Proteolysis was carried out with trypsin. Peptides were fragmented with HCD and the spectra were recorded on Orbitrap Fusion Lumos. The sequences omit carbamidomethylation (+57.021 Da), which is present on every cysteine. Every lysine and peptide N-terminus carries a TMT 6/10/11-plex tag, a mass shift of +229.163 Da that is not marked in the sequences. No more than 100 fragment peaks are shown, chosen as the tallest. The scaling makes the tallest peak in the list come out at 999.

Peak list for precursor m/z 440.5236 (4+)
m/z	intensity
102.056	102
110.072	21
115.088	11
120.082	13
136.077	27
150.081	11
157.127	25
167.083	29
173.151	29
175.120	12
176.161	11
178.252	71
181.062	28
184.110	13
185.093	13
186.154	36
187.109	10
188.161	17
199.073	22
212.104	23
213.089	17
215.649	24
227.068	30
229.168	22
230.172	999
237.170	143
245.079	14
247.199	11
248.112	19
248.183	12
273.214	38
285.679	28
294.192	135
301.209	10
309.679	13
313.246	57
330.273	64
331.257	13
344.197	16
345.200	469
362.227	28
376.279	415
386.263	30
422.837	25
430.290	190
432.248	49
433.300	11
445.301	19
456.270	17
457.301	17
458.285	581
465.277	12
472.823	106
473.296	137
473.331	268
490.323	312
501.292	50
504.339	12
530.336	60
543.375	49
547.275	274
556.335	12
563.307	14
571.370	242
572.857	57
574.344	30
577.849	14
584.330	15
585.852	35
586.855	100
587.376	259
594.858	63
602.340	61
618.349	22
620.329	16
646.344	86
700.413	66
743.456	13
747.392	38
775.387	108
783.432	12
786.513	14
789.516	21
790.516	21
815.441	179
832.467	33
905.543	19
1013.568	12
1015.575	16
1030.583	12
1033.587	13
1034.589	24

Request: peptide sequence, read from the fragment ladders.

The precursor is at m/z 440.5236, its charge is 4+, and its neutral mass is 1758.065 Da.

y series read C-terminus first; origin at water plus a proton (19.018):
y1 376.279: +357.261 = K(+229.16)
y2 490.323: +114.044 = N
y3 587.376: +97.053 = P
From the last y ion to the intact peptide (MH+): 1171.70 = a stretch of undetermined residues

b series | from N-terminus | start H+ (1.007):
b1 345.200: +344.193 = D with the terminal +229.16
b2 458.285: +113.085 = L/I
b3 571.370: +113.085 = L/I
b4 700.413: +129.043 = E
b5 815.441: +115.028 = D

The complement of y 587.376 lies 357.26 from b 815.441: K(+229.16)

Record: peptide DILEDKPNK, matched; mass 1758.050 Da, calculated. Telling L from I takes more than these masses.

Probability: 0.99
Annotation: 376.279 y1 +K, 490.323 y2 +N, 587.376 y3 +P, 294.192 y3^2, 472.823 y4^2 +K, 530.336 y5^2 +D, 594.858 y6^2 +E, 345.200 b1 +D, 458.285 b2 +I, 571.370 b3 +L, 700.413 b4 +E, 815.441 b5 +D, 586.855 b6^2 +K, 473.296 y2-NH3, 285.679 y3-NH3^2, 585.852 y6-H2O^2, 577.849 b6-H2O^2, 430.290 a2, 543.375 a3, 184.110 internal PN-CO, 212.104 internal PN, 227.068 internal ED-H2O, 245.079 internal ED, 584.330 internal EDK-H2O, 602.340 internal EDK, 102.056 Imm-E, 230.172 tag ion